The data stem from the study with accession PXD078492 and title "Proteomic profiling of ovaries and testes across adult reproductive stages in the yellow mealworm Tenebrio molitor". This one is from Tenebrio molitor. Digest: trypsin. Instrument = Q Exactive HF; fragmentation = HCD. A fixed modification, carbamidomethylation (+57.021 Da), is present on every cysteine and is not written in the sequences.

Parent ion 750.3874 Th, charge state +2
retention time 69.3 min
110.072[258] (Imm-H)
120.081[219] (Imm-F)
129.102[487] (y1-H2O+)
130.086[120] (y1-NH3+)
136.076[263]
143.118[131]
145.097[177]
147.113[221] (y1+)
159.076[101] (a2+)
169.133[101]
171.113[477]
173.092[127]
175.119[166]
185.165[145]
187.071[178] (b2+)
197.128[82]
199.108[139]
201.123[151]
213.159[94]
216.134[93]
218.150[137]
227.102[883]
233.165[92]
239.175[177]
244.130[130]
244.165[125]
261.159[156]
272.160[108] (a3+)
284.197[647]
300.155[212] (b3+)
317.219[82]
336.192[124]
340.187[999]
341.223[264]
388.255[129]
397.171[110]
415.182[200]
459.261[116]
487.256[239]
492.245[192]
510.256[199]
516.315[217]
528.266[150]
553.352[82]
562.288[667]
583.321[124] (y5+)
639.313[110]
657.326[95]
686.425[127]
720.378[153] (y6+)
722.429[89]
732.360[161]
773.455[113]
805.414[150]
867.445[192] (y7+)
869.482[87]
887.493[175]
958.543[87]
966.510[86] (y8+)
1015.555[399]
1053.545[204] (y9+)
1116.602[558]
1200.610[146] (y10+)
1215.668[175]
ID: GEIFSVFHGEHLK, probability 99%
Molecular formula: C70H102N18O19
Error: +2.3 ppm
Share of listed intensity explained: 21%
Backbone bonds with an ion: 8 of 12
Measured neutral mass: 1498.760 Da
Further peaks fit a co-eluting peptide: VAIVTGANSGIGAAVAK [z=2] - 171.113: b2+; 218.150: y2+; 284.197: b3+; 317.219: y3+; 388.255: y4+; 516.315: y6+; 773.455: y9+; 887.493: y10+; 1015.555: y12+; 1116.602: y13+; 1215.668: y14+